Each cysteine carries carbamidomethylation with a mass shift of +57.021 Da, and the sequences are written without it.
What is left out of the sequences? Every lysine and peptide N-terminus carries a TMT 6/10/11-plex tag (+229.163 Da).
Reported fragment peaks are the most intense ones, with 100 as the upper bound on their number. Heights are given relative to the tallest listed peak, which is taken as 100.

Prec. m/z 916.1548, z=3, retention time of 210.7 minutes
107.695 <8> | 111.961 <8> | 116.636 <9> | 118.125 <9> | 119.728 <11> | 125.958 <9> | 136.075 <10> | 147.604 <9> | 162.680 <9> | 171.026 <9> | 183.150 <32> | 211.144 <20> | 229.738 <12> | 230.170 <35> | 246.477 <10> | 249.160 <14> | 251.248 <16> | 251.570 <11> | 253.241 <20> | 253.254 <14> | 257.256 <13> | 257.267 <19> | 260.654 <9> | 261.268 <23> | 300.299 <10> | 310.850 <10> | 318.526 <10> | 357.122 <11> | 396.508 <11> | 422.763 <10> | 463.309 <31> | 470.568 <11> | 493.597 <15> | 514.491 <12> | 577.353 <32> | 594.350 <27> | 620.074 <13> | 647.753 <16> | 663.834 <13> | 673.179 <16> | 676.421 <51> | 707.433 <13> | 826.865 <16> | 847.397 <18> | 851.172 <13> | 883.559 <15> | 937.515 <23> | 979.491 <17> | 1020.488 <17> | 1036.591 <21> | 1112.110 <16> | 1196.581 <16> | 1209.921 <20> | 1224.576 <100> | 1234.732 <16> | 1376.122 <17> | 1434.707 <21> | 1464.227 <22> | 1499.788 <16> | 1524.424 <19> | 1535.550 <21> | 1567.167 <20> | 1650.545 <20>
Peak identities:
463.309  y2
594.350  y3
707.433  y4
937.515  y6
1036.591  y7
577.353  b3
676.421  b4
1224.576  b9
1434.707  b11
1020.488  b7-H2O
1196.581  a9
136.075  imm. Y
230.170  whole tag
Hits:
1) LYAVCSDGEPIYIVTELMSK (90%)
Modified residues: only the fixed ones
Precursor mass error: +1.9 ppm
Protein: Protein kinase domain-containing protein (MGAL_10B046898, A0A8B6HK49)
Residues: 24-43

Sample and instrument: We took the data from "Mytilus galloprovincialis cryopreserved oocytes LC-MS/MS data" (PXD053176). The sample is from Mytilus galloprovincialis. Conditions of this sample: material: oocytes; multiplexed conditions: seawater control, DMSO 1.5 M, ethylene glycol 1.5 M, each cryoprotectant with flash freezing or monitored slow freezing; fraction: 6. The sample was digested using trypsin. Recorded on LTQ Orbitrap Elite.